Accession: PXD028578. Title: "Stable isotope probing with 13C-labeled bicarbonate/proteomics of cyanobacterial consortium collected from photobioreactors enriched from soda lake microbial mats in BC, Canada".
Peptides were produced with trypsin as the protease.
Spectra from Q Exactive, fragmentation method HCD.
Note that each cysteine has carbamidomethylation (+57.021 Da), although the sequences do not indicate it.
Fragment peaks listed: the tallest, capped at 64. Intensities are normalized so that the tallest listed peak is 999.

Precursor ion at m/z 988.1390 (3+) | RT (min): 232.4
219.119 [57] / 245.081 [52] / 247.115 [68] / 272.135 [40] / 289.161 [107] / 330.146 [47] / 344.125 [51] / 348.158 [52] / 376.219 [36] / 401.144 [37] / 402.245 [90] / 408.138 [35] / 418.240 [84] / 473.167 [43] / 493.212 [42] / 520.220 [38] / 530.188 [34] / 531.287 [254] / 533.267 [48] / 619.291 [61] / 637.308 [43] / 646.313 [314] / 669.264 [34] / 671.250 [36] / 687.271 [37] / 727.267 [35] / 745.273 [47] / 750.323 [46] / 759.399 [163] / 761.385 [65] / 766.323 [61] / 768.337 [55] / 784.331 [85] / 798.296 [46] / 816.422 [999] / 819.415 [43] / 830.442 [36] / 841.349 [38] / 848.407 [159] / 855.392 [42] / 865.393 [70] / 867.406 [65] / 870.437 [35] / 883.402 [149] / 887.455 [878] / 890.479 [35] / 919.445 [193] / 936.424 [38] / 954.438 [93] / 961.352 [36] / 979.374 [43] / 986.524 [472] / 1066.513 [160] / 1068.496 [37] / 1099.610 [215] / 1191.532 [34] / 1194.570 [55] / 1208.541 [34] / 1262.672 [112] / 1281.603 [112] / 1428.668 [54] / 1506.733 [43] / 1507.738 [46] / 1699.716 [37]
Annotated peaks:
- 418.240: y4
- 533.267: y5
- 830.442: b7
- 848.407: y8
- 919.445: y9
- 1066.513: y10
- 1194.570: y11
- 1281.603: y12
- 1428.668: y13
Putative peptide: M(ox)KLELAQFDELEAFSQFASDLDAATR
Reliability: probable
Next best: -
Modified residues: oxidation on M1 | Formula: C130H200N32O45S | Theoretical neutral mass: 2961.4066 Da | Error: -3.9 ppm | Matched intensity: 13% | Bond coverage: 9 of 25 | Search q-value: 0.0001 | Precursor neutral mass: 2961.395 Da | Residues whose order the peaks leave open: M1-Q7, F8-A13, S19-L21, A23-R26